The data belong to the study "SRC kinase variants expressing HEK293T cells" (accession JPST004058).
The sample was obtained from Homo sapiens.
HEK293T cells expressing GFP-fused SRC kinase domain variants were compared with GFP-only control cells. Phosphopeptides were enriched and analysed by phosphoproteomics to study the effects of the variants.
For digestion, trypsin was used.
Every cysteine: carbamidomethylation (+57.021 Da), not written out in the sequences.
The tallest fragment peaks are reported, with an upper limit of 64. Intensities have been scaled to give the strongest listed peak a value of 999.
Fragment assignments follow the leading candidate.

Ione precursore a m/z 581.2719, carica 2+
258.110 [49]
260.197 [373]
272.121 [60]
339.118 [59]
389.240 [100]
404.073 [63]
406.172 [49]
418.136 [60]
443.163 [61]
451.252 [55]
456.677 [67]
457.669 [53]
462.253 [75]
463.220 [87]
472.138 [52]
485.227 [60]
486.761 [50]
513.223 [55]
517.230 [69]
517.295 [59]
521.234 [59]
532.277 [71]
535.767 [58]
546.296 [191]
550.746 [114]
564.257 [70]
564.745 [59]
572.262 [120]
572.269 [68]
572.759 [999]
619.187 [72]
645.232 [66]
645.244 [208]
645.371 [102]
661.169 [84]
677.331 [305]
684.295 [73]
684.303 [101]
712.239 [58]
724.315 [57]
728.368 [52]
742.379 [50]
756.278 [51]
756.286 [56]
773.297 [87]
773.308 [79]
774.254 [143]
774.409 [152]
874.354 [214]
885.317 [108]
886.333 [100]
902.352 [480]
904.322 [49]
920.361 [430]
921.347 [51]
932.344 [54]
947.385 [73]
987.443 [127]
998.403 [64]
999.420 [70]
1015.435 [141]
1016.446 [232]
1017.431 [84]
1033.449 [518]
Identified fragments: prec-NH3++ at 572.759, y7 at 1033.449, b6 at 902.352, y6 at 920.361, y2 at 260.197, y5 at 677.331, a6 at 874.354, b4 at 645.244, b7 at 1015.435, a7 at 987.443, b6-NH3 at 885.317, y3 at 389.240, internal Y[+79.9663]CQE at 661.169, b5 at 773.308, y7++ at 517.230, prec-H2O++ at 572.269, b7-NH3 at 998.403, b6-NH3++ at 443.163, y4 at 517.295, b5-NH3 at 756.278, internal QE at 258.110
Best match: KLY[+79.9663]CQELK (0.99)
Formula: C48H81N12O17PS; Monoisotopic mass: 1160.5301 Da; Backbone bonds with an ion: 7 of 7; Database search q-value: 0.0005; Protein: Guanine nucleotide-binding protein-like 3 (GNL3, Q9BVP2); Observed mass: 1160.529 Da; Stretches of unproven order: none